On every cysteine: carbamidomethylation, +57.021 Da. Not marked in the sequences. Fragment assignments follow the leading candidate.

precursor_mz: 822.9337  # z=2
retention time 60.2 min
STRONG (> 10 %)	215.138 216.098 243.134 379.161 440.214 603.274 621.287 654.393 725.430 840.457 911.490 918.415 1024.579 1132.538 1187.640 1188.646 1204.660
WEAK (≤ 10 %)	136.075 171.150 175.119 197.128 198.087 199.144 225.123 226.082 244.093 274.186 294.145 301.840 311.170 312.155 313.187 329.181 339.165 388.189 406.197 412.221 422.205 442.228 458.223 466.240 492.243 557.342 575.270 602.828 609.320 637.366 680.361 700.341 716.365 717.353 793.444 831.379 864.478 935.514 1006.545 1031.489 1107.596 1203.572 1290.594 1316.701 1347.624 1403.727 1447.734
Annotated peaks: imm. Y = 136.075, int(VV-CO) = 171.150, y1 = 175.119, int(SQ-H2O) = 198.087, int(VV) = 199.144, a2 = 215.138, int(SQ) = 216.098, b2-H2O = 225.123, b2 = 243.134, y2 = 274.186, int(LSQ-H2O) = 311.170, b3-H2O = 312.155, int(LSQ) = 329.181, int(SQY) = 379.161, y8-NH3++ = 412.221, b4-H2O = 440.214, b4 = 458.223, int(LSQY) = 492.243, y5 = 557.342, b5-H2O = 603.274, b5 = 621.287, y6-NH3 = 637.366, y6 = 654.393, b6-H2O = 716.365, y7 = 725.430, y8 = 840.457, y9 = 911.490, y10 = 1024.579, y11 = 1187.640
Likeliest peptide: ELSQYLADAPPSVVR (very strong, 99%)
Formula: C73H117N19O24; Calculated mass: 1643.8519 Da; Explained intensity: 68%; Bonds covered: 10 of 14; Organism: Sordaria macrospora; Specificity: one end was not made by the enzyme; Residues the ladder does not order: E1-L2, S3-Q4, P11-V13

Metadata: Derived from Sordaria macrospora. Protease used: trypsin.